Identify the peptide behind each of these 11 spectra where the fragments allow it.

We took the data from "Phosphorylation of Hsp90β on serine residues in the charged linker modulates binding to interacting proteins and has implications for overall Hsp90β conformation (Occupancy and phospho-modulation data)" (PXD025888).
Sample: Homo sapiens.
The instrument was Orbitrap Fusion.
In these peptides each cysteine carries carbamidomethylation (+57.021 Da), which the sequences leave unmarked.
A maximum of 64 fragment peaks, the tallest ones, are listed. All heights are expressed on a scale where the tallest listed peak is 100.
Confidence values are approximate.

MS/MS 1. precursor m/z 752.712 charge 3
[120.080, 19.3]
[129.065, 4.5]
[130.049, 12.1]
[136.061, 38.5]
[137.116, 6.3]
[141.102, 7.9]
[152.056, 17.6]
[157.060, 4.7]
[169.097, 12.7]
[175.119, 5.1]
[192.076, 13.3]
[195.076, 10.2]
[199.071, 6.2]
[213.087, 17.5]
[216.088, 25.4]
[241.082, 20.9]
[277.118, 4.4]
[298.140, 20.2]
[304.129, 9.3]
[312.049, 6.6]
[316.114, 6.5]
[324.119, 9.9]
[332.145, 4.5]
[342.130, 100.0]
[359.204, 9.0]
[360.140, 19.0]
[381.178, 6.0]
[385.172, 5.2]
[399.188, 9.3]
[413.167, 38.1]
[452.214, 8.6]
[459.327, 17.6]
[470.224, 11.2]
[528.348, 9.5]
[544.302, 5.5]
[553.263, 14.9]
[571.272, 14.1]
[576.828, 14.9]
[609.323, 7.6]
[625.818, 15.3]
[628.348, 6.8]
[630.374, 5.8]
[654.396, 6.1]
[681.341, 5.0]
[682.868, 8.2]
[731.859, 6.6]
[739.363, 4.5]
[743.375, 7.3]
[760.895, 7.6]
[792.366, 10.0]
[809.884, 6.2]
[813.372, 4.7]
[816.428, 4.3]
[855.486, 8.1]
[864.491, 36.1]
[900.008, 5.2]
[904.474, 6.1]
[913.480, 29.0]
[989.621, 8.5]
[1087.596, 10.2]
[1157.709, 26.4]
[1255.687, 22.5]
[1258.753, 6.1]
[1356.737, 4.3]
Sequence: no confident match

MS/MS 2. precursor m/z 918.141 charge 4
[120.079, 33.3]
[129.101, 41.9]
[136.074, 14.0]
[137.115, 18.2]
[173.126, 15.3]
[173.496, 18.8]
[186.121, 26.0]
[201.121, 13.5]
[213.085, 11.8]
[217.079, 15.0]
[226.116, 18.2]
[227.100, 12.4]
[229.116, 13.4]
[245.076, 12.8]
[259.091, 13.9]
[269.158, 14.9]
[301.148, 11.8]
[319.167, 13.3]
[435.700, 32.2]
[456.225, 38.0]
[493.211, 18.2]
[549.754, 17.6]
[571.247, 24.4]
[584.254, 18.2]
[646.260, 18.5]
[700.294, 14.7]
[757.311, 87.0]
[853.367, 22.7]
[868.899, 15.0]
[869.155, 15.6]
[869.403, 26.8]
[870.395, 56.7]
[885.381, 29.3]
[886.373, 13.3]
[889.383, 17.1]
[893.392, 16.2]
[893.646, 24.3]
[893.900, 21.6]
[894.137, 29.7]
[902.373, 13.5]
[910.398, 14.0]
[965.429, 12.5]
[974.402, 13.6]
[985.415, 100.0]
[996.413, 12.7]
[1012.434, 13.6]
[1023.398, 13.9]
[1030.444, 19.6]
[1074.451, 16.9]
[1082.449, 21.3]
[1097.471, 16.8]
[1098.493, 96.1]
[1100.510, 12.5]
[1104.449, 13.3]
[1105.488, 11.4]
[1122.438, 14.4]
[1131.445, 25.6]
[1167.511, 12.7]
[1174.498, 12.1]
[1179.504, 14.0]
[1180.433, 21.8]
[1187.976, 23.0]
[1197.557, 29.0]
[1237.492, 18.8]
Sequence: no peptide assigned

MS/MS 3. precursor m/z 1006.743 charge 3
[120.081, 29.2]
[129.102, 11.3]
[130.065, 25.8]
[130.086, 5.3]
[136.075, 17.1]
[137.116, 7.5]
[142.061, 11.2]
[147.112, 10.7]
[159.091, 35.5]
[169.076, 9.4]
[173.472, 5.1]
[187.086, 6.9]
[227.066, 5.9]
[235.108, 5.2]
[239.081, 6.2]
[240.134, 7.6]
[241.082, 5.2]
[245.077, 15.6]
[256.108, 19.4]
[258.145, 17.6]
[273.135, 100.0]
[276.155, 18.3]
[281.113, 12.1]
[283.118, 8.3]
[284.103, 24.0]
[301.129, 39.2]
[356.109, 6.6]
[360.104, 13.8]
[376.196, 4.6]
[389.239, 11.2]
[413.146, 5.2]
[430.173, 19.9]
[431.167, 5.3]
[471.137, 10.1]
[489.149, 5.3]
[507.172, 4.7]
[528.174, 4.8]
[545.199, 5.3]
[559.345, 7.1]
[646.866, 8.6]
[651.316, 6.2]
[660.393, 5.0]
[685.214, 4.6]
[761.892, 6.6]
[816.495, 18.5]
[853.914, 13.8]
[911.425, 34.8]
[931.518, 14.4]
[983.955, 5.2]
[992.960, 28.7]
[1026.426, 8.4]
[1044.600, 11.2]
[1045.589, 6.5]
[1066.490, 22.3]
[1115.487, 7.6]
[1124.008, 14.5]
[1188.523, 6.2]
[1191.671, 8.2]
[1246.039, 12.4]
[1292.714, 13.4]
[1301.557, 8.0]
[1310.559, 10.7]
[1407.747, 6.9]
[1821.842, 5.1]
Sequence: NWEDEDFYDS[Phospho]DDDTFLDRTGLIEK
Est. probability: 99%
Alternative assignments: none
Explained intensity: 79%
Species: Homo sapiens
Ion assignments:
a2 273.135
b2 301.129
imm W 159.091
y16-H3PO4++ 911.425
imm F 120.081
y17-H3PO4++ 992.960
b2-NH3 284.103
y18-H3PO4++ 1066.490
b3 430.173
y7 816.495
y2 276.155
y2-H2O 258.145
imm Y 136.075
int. ED 245.077
y19-H3PO4++ 1124.008
y8 931.518
int. DED 360.104
y15-H3PO4++ 853.914
y11 1292.714
y21-H3PO4++ 1246.039
y1-H2O 129.102
y9 1044.600
y3 389.239
y22-H3PO4++ 1310.559
y1 147.112
y11++ 646.866
b2-H2O 283.118
y10 1191.671
y18++ 1115.487
y5 559.345
y12 1407.747
y13++ 761.892
y9 M+1 1045.589
y20-H3PO4++ 1188.523
int. ED-H2O 227.066
b4 545.199
y1-NH3 130.086
int. EDED 489.149
b3-NH3 413.146
y16-H3PO4 1821.842
y6 660.393
b4-NH3 528.174
int. DEDF 507.172

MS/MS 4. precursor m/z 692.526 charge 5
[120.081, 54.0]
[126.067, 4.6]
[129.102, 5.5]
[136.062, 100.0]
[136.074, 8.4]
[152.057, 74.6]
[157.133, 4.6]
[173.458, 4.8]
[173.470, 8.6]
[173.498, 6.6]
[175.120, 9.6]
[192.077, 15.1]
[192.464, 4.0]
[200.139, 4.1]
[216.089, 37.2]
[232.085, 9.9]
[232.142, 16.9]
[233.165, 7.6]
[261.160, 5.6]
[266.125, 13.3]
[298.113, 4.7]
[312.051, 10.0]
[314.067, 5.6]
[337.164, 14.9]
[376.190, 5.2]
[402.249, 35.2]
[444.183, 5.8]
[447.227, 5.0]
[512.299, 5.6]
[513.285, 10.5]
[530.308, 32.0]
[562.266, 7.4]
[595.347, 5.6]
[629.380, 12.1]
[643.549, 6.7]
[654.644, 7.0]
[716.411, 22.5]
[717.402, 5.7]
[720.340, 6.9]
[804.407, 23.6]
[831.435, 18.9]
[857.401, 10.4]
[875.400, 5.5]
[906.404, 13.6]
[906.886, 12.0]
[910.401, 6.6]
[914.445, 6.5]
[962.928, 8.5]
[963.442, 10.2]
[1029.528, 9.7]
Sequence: unassigned

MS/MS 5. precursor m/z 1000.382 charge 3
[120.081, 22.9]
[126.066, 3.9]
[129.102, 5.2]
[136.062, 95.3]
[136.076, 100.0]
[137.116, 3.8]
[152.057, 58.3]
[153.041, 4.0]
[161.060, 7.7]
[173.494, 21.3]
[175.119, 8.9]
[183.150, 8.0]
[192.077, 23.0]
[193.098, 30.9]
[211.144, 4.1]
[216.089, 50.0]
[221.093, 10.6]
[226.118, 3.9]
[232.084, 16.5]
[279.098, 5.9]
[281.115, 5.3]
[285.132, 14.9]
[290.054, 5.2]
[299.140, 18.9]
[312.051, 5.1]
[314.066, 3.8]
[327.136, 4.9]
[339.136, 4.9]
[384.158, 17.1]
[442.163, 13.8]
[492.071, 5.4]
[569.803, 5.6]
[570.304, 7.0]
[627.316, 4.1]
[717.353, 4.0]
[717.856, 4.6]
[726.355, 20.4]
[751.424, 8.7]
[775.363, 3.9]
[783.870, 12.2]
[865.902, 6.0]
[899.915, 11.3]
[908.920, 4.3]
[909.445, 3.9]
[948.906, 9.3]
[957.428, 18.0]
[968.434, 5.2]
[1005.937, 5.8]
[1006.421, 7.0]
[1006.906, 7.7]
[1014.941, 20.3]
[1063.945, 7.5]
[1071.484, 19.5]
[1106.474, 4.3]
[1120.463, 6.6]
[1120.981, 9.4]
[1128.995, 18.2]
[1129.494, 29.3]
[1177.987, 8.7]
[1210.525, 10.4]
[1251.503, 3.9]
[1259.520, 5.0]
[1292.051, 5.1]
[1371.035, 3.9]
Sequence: GYYYDLDDS[Phospho]YDES[Phospho]DEEEVRAHLR
Est. probability: 95%
Alternative assignments: none
Explained intensity: 32%
Species: Homo sapiens
Ion assignments:
imm Y 136.076
a2 193.098
y12-H3PO4++ 726.355
b3 384.158
int. YYD 442.163
y13-H3PO4++ 783.870
b2 221.093
y18-H3PO4++ M+1 1120.981
y15-H3PO4++ 948.906
y1 175.119
y19-H3PO4++ 1177.987
y16-H3PO4++ M+1 1006.906
y16-H3PO4++ 1006.421
y9++ M+1 570.304
y18-H3PO4++ 1120.463
y9++ 569.803
y20-H3PO4++ 1259.520
y10++ 627.316

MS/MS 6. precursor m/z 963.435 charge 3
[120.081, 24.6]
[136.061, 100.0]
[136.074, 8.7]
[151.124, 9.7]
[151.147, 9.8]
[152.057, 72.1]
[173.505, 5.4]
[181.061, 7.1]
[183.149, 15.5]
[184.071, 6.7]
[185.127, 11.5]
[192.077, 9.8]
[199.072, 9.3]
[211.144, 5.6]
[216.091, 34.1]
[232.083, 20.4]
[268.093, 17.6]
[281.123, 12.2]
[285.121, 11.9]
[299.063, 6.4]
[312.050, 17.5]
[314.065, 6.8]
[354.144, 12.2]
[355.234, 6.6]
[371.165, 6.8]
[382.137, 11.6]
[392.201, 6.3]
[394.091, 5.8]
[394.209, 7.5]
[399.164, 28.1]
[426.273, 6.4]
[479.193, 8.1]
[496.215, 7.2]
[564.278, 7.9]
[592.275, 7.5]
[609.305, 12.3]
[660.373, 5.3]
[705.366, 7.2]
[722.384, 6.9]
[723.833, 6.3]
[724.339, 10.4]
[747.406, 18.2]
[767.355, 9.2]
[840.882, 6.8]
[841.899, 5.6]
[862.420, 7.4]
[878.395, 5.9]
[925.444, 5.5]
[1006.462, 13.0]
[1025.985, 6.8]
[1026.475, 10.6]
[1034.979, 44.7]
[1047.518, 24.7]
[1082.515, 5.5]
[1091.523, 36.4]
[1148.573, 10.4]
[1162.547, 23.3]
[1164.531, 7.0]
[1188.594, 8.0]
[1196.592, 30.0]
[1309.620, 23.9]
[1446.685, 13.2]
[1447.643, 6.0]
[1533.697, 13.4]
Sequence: SQS[Phospho]NPILGSPFFSHFDGQDSYAAAVR[Label:13C(6)15N(4)]
Est. probability: 90%
Alternative assignments: S[Phospho]QSNPILGSPFFSHFDGQDSYAAAVR[Label:13C(6)15N(4)] [10%]
Explained intensity: 51%
Species: Homo sapiens
Ion assignments, taking the likeliest candidate:
y19++ 1034.979
y20++ 1091.523
y22++ 1196.592
b4-H3PO4 399.164
y10 1047.518
imm F 120.081
y12 1309.620
y11 1162.547
y7 747.406
int. PI-CO 183.149
y14 1533.697
y13 1446.685
y18++ 1006.462
b6-H3PO4 609.305
b3-H3PO4 285.121
y1 185.127
y19-NH3++ 1026.475
y13++ M+1 724.339
b2-NH3 199.072
y14++ 767.355
imm Y 136.074
y8 862.420
b5-H3PO4 496.215
b7-H3PO4 722.384
y15++ 840.882
y19-H2O++ 1025.985
y3 355.234
y4 426.273
int. PFF 392.201
y13++ 723.833
int. PI 211.144
y20-H2O++ 1082.515
y6 660.373

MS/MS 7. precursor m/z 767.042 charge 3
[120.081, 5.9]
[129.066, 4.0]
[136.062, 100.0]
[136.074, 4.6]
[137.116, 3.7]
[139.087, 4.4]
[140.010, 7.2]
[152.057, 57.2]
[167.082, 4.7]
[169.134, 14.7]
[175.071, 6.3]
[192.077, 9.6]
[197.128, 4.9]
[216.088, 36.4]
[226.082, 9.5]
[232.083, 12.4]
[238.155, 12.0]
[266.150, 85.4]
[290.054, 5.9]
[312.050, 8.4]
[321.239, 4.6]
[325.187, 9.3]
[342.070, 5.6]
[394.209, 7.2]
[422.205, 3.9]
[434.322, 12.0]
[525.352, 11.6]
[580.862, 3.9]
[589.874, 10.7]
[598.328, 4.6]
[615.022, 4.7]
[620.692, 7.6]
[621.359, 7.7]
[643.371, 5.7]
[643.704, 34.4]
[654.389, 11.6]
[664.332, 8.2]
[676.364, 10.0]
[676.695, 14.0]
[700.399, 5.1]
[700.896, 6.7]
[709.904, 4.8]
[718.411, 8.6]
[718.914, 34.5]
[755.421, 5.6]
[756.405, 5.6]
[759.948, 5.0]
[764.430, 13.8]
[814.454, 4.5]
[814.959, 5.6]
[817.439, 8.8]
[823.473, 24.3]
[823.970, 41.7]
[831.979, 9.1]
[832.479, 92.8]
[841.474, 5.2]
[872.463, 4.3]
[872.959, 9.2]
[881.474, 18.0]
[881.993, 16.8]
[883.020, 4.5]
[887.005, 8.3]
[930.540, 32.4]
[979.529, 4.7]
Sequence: SSS[Phospho]PVQVEEEPVR[Label:13C(6)15N(4)]LAS[Phospho]LR[Label:13C(6)15N(4)]K[Label:13C(6)15N(2)]
Est. probability: 85%
Alternative assignments: S[Phospho]SSPVQVEEEPVR[Label:13C(6)15N(4)]LAS[Phospho]LR[Label:13C(6)15N(4)]K[Label:13C(6)15N(2)] [10%]
Explained intensity: 29%
Species: Homo sapiens
Ion assignments, taking the likeliest candidate:
y14-H3PO4++ 832.479
y12-H3PO4++ 718.914
y16-H3PO4++ 930.540
y14++ 881.474
y3 434.322
y11-H3PO4++ 654.389
y9-H3PO4++ 525.352
y10-H3PO4++ 589.874
int. PVQ 325.187
y14-NH3++ 872.959
y13++ 817.439
b2 175.071
b3 342.070
y16++ 979.529
y2 321.239
y14-H2O++ 872.463
y1-H2O 137.116

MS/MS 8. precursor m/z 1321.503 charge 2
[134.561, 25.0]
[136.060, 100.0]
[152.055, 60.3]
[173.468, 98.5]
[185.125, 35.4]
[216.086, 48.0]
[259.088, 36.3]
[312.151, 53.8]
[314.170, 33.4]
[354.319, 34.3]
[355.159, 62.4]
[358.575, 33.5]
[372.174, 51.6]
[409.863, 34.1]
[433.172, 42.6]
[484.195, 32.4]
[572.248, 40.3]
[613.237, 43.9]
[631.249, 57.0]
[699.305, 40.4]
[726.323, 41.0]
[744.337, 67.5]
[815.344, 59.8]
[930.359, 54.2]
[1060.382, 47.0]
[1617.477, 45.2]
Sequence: unidentified

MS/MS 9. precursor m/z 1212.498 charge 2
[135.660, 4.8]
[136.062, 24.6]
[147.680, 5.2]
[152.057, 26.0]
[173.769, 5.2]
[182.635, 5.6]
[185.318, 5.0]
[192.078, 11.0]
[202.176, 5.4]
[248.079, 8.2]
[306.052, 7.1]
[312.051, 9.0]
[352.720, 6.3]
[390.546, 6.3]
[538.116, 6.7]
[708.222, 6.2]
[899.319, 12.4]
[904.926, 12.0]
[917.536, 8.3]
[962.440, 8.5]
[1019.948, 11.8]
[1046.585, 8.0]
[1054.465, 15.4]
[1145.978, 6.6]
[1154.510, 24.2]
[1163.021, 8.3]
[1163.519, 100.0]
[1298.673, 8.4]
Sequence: unassigned

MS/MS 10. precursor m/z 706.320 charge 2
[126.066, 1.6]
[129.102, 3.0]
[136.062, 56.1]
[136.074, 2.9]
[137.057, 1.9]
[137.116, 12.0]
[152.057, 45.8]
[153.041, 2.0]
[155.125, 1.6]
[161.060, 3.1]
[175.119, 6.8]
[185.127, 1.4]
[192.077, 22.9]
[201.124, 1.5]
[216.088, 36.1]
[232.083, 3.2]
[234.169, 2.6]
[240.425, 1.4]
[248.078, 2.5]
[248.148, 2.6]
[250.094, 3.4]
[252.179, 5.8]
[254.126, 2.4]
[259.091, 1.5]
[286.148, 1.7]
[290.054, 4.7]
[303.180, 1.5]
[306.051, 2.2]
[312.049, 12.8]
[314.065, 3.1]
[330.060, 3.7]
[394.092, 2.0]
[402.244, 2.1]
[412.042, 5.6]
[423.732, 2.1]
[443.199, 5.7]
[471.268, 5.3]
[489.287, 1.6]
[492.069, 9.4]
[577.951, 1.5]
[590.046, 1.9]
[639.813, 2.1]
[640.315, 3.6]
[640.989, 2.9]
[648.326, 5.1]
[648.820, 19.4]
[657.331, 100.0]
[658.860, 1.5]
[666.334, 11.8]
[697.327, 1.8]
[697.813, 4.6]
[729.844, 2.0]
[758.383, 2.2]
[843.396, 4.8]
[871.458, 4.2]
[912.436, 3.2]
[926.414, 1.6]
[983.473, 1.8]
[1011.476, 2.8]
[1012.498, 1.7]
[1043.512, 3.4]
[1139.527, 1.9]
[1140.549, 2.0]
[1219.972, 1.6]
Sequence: NRGDLTADS[Phospho]VQR
Est. probability: 99%
Alternative assignments: none
Explained intensity: 30%
Species: Homo sapiens
Ion assignments:
b6 657.331
y1 175.119
b4 443.199
y4-H3PO4 471.268
b8 843.396
p-NH3++ 697.813
y8-H3PO4 871.458
y10-H3PO4 1043.512
b2-NH3 254.126
y7-H3PO4 758.383
y3 402.244
y2-NH3 286.148
y2 303.180

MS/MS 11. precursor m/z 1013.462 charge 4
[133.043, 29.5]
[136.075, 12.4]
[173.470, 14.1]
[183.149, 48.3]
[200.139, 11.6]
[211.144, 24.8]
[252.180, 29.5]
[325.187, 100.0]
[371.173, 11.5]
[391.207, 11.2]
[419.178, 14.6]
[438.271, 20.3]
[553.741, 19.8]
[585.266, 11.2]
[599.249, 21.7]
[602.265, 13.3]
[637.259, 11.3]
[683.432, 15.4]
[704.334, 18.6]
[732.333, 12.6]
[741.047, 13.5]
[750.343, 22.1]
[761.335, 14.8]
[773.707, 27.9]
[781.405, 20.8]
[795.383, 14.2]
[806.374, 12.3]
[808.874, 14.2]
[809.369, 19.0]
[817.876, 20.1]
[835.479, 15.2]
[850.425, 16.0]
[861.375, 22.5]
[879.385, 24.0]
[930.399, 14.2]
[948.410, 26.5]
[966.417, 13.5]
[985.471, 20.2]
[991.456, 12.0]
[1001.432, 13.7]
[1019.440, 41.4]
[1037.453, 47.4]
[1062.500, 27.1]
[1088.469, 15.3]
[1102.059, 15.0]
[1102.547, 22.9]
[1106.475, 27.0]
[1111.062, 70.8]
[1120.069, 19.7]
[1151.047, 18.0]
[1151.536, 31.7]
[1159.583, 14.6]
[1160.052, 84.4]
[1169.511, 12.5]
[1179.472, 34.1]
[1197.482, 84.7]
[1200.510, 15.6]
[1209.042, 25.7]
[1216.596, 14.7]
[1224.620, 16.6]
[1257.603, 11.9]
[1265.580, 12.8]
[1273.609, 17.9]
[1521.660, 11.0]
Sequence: unidentified